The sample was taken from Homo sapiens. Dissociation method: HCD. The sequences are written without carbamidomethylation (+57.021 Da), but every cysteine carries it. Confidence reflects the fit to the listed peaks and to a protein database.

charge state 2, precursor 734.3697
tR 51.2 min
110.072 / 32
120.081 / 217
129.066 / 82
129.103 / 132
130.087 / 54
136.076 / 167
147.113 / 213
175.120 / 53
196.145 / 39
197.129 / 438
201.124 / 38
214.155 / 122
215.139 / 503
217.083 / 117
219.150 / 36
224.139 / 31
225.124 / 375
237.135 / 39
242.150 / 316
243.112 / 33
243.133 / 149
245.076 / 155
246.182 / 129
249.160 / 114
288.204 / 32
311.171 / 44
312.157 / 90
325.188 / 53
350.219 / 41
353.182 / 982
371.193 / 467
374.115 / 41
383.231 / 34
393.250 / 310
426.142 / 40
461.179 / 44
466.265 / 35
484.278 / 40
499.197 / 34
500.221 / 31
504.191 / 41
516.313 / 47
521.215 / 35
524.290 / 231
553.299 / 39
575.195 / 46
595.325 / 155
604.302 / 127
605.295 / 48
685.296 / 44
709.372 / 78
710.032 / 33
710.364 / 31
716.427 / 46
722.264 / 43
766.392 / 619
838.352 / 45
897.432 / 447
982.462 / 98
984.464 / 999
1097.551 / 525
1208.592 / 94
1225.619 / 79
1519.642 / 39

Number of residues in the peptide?
13 residues in total.

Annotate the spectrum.
147.11: y1 | 246.18: y2 | 393.25: y3 | 524.29: y4 | 595.33: y5 | 709.37: y6 | 766.39: y7 | 897.43: y8 | 984.46: y9 | 1097.55: y10 | 243.13: b2 | 371.19: b3 | 484.28: b4 | 129.10: y1-H2O | 130.09: y1-NH3 | 604.30: y11-H2O++ | 225.12: b2-H2O | 353.18: b3-H2O | 466.27: b4-H2O | 553.30: b5-H2O | 215.14: a2 | 201.12: internal LS | 214.16: internal LQ-CO | 242.15: internal LQ | 120.08: imm. F

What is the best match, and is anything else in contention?
ELQLSMGNAMFVK
How sure: very strong

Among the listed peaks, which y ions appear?
y1, y2, y3, y4, y5, y6, y7, y8, y9 and y10.

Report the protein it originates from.
Alpha-1-antichymotrypsin (SERPINA3, P01011), residues 132 to 144.

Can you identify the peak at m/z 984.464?
For m/z 984.464, the assignment is y9: the last 9 residues (SMGNAMFVK), charge 1+.

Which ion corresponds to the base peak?
m/z 984.464 is labelled y9, which refers to the last 9 residues (SMGNAMFVK), charge 1+.